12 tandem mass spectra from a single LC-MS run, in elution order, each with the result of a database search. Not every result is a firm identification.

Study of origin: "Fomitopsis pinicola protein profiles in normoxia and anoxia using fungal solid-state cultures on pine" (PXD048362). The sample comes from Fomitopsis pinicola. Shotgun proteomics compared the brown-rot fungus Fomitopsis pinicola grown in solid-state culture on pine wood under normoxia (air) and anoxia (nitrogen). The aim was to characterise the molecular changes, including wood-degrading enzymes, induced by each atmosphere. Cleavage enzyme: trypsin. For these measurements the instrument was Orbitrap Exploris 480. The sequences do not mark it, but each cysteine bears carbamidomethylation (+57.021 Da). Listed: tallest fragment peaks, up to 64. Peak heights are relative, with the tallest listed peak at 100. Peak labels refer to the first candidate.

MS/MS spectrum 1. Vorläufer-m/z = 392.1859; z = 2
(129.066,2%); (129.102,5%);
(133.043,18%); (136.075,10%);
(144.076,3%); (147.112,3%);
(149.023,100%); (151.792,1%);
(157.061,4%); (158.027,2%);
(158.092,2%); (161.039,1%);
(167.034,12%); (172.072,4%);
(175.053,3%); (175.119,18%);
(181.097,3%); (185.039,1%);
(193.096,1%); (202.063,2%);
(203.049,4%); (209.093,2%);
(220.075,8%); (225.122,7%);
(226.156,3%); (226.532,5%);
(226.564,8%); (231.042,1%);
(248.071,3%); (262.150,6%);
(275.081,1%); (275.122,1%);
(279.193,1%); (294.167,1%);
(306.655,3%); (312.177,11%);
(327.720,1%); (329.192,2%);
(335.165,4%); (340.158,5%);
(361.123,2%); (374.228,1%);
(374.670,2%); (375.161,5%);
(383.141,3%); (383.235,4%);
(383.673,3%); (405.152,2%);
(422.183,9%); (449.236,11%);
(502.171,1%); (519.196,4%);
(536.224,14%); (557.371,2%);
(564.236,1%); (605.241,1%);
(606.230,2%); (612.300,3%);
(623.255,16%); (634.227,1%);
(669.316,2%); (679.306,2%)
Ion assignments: none made
Best match: not identified

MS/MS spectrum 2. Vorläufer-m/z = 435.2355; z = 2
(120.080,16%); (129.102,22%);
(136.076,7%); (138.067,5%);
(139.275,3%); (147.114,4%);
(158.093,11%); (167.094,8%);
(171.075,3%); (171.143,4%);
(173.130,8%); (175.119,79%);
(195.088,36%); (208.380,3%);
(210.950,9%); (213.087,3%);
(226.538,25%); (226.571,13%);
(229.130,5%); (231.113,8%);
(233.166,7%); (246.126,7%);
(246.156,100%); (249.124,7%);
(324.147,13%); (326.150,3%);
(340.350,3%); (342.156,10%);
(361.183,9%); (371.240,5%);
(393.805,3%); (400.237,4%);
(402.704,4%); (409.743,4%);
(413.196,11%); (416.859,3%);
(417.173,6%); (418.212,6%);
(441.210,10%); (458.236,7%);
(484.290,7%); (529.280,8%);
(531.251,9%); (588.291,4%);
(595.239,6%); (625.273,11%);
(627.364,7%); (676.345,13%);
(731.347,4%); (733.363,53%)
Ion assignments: none made
Best match: not identified
A peptide near this m/z would explain some peaks: HGFAPDAR/2 at m/z 435.71, with y1 175.12, b2 195.09, y2 246.16, b3 342.16, y3 361.18, b4 413.20, y4 458.24, b6 625.27, y6 676.35, y7 733.36

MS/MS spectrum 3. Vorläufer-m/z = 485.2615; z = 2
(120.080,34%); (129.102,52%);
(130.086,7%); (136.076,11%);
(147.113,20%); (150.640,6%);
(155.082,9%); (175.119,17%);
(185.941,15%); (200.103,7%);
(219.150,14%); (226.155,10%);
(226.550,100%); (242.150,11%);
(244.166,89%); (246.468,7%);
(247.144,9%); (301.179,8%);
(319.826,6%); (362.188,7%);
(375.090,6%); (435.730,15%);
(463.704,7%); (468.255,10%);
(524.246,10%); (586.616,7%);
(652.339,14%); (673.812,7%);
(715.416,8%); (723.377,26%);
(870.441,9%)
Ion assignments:
| m/z | ion |
|---|---|
| 175.12 | y1 |
| 524.25 | y4 |
| 652.34 | y5 |
| 723.38 | y6 |
| 362.19 | y6++ |
| 870.44 | y7 |
| 435.73 | y7++ |
| 247.14 | b2 |
| 219.15 | a2 |
| 120.08 | immonium F |
| 136.08 | immonium Y |
Best match: VFAKEGYR (probable, 90%)
PTMs: none
Molecular formula: C45H68N12O12
Precursor mass error: +0.5 ppm
Order taken from the database: E5-Y7

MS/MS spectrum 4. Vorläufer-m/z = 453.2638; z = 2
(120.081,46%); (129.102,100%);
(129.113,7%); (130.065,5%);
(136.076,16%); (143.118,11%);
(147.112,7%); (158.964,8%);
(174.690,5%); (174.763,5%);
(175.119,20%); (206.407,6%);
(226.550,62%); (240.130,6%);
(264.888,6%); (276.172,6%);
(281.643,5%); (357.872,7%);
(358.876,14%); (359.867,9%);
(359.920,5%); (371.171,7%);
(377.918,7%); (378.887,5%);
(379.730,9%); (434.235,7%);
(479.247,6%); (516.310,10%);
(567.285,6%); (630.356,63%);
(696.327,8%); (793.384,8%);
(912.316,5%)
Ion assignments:
| m/z | ion |
|---|---|
| 175.12 | y1 |
| 276.17 | b2 |
| 630.36 | b6 |
| 120.08 | immonium F |
| 129.11 | immonium R |
Best match: KFGIPSTR (possible, 45%) or FKNELVR (unlikely, 30%)
Different peptides fit this precursor.

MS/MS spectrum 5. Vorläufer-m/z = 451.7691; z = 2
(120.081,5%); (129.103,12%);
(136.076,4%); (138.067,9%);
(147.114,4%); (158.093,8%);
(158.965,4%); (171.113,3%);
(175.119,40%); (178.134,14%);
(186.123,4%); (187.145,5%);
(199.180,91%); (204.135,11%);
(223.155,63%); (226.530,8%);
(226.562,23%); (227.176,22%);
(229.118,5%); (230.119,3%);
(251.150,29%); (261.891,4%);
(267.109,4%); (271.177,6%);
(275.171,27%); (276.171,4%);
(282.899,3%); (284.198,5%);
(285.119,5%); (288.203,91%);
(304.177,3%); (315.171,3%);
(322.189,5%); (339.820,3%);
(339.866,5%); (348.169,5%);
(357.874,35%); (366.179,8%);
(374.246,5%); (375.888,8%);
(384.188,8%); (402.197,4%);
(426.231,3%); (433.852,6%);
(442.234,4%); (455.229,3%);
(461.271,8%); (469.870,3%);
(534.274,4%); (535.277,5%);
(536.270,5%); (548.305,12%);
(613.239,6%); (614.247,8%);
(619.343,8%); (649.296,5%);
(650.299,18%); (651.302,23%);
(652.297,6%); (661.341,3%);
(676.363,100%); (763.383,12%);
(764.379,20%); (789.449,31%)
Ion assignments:
| m/z | ion |
|---|---|
| 147.11 | y1 |
| 204.14 | y2 |
| 275.17 | y3 |
| 461.27 | y5 |
| 548.31 | y6 |
| 619.34 | y7 |
| 676.36 | y8 |
| 789.45 | y9 |
| 227.18 | b2 |
| 284.20 | b3 |
| 129.10 | y1-H2O |
| 186.12 | y2-H2O |
| 199.18 | a2 |
Best match: ILGASSVAGK (probable, 95%) or IIGASSVAGK (unlikely, 5%)
The sequence fits with Ile and with Leu.
PTMs: none
Molecular formula: C39H71N11O13
Precursor mass error: +0.4 ppm
Order taken from the database: S6-V7

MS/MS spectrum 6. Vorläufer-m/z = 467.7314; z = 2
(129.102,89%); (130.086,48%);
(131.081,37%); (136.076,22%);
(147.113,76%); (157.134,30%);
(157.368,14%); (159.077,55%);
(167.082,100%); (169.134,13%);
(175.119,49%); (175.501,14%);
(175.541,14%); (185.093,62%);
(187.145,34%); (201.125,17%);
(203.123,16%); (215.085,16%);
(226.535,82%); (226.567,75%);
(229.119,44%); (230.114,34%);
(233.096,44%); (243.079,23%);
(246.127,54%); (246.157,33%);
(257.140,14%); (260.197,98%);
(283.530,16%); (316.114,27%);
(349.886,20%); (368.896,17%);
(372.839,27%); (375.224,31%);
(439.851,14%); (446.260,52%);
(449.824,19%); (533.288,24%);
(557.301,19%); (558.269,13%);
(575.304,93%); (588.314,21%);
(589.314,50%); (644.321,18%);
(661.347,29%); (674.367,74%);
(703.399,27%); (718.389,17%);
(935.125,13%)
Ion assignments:
| m/z | ion |
|---|---|
| 147.11 | y1 |
| 260.20 | y2 |
| 375.22 | y3 |
| 446.26 | y4 |
| 575.30 | y5 |
| 674.37 | y6 |
| 129.10 | y1-H2O |
| 130.09 | y1-NH3 |
| 243.08 | b2-H2O |
| 233.10 | a2 |
| 316.11 | int. EAD |
Best match: EMVEADLK (confident, 98%)
PTMs: none
Molecular formula: C39H67N9O15S
Precursor mass error: +0.5 ppm
Order taken from the database: E1-M2

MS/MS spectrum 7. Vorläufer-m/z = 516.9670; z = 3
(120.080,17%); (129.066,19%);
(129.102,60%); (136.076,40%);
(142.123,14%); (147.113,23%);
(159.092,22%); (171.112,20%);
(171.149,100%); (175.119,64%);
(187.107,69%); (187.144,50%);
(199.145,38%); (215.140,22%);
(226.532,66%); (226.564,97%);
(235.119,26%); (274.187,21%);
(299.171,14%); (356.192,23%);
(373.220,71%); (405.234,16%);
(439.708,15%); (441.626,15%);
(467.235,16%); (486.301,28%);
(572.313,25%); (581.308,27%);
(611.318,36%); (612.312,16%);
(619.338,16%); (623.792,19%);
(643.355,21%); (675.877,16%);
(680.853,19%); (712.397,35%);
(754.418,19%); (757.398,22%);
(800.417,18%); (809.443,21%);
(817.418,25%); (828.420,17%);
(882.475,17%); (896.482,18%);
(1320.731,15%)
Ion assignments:
| m/z | ion |
|---|---|
| 147.11 | y1 |
| 754.42 | y7 |
| 882.48 | y8 |
| 619.34 | y12++ |
| 675.88 | y13++ |
| 199.15 | b2 |
| 129.10 | y1-H2O |
| 643.36 | b13-H2O++ |
| 171.15 | a2 |
Best match: VVLANAVQHVGQSVK (probable, 90%)
PTMs: none
Molecular formula: C68H117N21O20
Precursor mass error: +0.5 ppm
Order taken from the database: A4-V7, H9-V14

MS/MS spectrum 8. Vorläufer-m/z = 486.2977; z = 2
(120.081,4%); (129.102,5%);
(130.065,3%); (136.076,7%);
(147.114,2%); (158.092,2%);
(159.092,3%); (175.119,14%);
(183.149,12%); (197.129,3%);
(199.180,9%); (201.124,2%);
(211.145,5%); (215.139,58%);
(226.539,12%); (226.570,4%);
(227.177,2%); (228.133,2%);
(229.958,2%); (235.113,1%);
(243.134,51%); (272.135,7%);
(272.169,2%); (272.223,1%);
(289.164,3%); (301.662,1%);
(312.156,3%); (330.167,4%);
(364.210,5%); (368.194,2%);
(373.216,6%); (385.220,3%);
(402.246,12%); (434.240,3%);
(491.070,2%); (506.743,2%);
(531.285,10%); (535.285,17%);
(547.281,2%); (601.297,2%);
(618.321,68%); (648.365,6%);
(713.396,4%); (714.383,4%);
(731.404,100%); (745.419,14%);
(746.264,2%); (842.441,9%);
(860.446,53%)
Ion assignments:
| m/z | ion |
|---|---|
| 175.12 | y1 |
| 434.24 | y4 |
| 535.29 | y5 |
| 648.37 | y6 |
| 745.42 | y7 |
| 373.22 | y7++ |
| 227.18 | b2 |
| 158.09 | y1-NH3 |
| 364.21 | y7-H2O++ |
| 199.18 | a2 |
Best match: LIPLTSATR (probable, 85%)
PTMs: none
Molecular formula: C43H78N12O13
Precursor mass error: -0.3 ppm
Order taken from the database: S6-T8

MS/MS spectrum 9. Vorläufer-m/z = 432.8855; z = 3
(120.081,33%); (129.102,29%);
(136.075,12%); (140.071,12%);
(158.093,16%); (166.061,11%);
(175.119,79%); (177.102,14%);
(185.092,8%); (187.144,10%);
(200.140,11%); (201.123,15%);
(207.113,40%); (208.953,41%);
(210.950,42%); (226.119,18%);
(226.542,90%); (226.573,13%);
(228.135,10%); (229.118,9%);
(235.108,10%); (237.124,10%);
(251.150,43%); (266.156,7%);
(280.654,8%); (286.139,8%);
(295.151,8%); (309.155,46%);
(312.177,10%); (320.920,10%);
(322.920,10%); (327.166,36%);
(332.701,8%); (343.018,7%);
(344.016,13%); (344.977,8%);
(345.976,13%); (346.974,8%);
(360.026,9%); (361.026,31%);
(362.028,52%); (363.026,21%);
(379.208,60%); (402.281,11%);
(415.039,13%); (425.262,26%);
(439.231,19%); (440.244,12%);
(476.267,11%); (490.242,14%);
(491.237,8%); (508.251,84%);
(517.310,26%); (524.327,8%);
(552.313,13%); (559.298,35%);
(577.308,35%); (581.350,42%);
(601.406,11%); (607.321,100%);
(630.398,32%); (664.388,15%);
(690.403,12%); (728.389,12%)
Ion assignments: none made
Best match: no peptide assigned

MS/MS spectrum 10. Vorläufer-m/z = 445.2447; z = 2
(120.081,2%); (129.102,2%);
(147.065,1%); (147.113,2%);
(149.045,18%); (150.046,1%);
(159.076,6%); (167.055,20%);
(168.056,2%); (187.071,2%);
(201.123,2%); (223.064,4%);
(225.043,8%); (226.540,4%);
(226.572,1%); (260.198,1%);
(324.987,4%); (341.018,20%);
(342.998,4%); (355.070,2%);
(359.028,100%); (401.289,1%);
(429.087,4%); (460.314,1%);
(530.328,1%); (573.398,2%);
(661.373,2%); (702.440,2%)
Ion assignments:
| m/z | ion |
|---|---|
| 401.29 | y3 |
| 530.33 | y4 |
| 661.37 | y5 |
| 201.12 | a2 |
Best match: EVMELLR (likely, 75%)

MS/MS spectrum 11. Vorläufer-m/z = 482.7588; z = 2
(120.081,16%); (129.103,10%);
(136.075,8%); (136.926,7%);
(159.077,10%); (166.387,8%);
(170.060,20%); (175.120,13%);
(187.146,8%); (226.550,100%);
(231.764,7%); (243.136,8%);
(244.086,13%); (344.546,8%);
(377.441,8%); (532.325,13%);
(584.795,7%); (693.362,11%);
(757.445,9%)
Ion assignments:
| m/z | ion |
|---|---|
| 175.12 | y1 |
| 693.36 | y5 |
| 159.08 | b2 |
| 120.08 | immonium F |
Best match: SALEIFER (likely, 65%)

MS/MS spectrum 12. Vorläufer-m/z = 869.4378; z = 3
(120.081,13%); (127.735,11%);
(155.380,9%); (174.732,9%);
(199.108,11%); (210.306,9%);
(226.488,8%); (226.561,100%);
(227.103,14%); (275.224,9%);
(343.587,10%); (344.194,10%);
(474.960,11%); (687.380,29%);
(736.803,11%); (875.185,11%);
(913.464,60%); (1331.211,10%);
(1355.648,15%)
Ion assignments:
| m/z | ion |
|---|---|
| 687.38 | y7 |
| 344.19 | y7++ |
| 913.46 | y9 |
| 1355.65 | y13 |
| 120.08 | immonium F |
Best match: SAISSLLSPTFFPESEPEPSAVSAR (possible, 60%)